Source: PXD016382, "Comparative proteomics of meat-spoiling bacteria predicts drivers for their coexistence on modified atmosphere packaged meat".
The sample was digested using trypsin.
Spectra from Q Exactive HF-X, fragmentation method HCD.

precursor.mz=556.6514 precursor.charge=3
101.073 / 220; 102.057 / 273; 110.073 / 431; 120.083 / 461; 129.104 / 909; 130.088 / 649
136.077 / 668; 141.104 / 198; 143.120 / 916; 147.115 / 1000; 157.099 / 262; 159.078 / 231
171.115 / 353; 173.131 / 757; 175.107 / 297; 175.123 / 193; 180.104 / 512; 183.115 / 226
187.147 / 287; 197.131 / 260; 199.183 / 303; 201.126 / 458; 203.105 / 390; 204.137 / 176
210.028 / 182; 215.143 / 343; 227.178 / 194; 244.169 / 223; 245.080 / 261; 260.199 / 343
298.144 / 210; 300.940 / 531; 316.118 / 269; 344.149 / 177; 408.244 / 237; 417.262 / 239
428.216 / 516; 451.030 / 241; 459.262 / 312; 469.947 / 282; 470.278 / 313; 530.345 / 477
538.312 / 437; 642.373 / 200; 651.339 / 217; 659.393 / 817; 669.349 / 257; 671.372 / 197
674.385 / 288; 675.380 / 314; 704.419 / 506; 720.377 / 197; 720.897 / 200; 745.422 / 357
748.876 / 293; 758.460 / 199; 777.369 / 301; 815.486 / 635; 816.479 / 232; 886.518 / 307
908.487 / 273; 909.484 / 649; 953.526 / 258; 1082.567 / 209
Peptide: LM[Oxidation]HGLTLAGVELNRK, probability 0.90
Mods: oxidation on M2
Calculated mass: 1666.9189 Da
Precursor mass error: +8.1 ppm
Bonds covered: 9 of 14
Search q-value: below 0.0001
Taxon: Leuconostoc gelidum
Assignments: 147.12: y(1), 129.10: y(1)-H2O, 659.39: y(5), 130.09: y(1)-NH3, 815.49: y(7), 704.42: y(13)++, 530.35: y(4), 110.07: Imm-H, 470.28: y(13)+++ iso1, 886.52: y(8), 469.95: y(13)+++, 102.06: Imm-E, 197.13: b(2)-CH4SO, 669.35: b(6), 417.26: y(3), 408.24: y(7)++, 651.34: b(6)-H2O, 642.37: y(5)-NH3, 758.46: y(6)